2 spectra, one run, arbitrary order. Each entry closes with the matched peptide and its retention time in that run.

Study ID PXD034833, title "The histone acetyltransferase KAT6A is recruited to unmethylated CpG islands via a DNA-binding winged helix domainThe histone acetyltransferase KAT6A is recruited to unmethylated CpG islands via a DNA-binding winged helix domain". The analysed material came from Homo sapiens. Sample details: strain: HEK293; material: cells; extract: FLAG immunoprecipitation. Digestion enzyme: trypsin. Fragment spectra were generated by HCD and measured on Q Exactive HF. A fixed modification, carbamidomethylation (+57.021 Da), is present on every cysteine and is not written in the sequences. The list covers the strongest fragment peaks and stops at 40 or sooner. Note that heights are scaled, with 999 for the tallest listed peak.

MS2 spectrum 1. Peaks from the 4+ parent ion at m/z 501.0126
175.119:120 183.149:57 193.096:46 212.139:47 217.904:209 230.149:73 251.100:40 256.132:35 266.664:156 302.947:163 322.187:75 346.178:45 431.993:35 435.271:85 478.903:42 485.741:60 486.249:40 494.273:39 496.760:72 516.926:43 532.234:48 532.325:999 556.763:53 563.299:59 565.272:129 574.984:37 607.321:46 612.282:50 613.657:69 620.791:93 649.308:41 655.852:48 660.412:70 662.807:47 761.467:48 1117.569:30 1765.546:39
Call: YDRKQSGYGGQTKPIFR (near certain)
Explained peaks:
175.119 y1
212.139 internal-TK-H2O
230.149 internal-TK
251.100 a2
266.664 y4²⁺
322.187 y2
346.178 b5²⁺
435.271 y3
496.760 p-NH3⁴⁺
532.325 y4
556.763 b10²⁺
563.299 b4
574.984 y15³⁺
612.282 b11-NH3²⁺
620.791 b11²⁺
655.852 y12²⁺
660.412 y5
662.807 b12-NH3²⁺
761.467 y6
Retention time: 36.2 min

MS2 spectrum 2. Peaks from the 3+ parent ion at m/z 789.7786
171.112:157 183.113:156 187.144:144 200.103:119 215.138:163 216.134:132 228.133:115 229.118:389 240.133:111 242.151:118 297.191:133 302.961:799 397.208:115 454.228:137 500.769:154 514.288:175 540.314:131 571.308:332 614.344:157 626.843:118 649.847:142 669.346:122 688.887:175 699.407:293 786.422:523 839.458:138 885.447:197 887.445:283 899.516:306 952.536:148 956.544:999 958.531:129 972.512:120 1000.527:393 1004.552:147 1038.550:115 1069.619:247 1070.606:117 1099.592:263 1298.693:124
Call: TLKSGLGDDLVQALGLSKGPGLEV (near certain)
Explained peaks:
171.112 internal-GL
187.144 a2
200.103 internal-QA
215.138 b2
216.134 internal-KS
228.133 internal-VQ
229.118 y2-H2O
242.151 internal-ALG
397.208 internal-PGLE
500.769 b10²⁺
514.288 y5
571.308 y6
649.847 b13²⁺
699.407 y7
786.422 y8
887.445 b9
899.516 y9
956.544 y10
1000.527 b10
1004.552 b21²⁺
1069.619 y11
1099.592 b11
1298.693 b13
Retention time: 73.9 min